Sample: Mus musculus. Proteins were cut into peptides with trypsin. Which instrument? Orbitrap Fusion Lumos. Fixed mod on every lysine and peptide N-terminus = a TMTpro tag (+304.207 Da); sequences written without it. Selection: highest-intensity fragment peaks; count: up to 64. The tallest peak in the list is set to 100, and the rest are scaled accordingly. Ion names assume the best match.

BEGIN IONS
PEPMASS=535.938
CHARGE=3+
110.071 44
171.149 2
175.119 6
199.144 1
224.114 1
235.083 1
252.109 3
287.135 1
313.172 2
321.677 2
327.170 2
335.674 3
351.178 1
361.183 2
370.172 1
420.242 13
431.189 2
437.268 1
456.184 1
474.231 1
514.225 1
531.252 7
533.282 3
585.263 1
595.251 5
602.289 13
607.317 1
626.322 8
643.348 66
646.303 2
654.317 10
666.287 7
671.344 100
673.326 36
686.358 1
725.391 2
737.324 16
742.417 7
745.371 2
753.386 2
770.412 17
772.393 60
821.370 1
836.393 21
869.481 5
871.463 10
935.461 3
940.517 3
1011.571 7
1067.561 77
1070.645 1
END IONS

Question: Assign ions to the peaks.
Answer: y1+ +R at 175.12; y5+ at 595.25; y6+ +A at 666.29; y7+ +A at 737.32; y8+ +V at 836.39; y9+ +V at 935.46; b1+ +D at 420.24; b3+ +NH at 671.34; b4+ +V at 770.41; b5+ +V at 869.48; b6+ +A at 940.52; y2-NH3+ at 287.14; y4-CH4SO+ at 474.23; y5-CH4SO+ at 531.25; y6-CH4SO+ at 602.29; y7-CH4SO+ at 673.33; y8-CH4SO+ at 772.39; y9-CH4SO+ at 871.46; b3-NH3+ at 654.32; b3-H2O++ at 327.17; b4-NH3+ at 753.39; a3+ at 643.35; a4+ at 742.42; int. VV-CO at 171.15; int. VV at 199.14; int. NH-CO at 224.11; int. NH at 252.11; int. NHV at 351.18; immonium H at 110.07

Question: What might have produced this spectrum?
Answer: DNHVVAAGSM[Oxidation]ER, probability 99%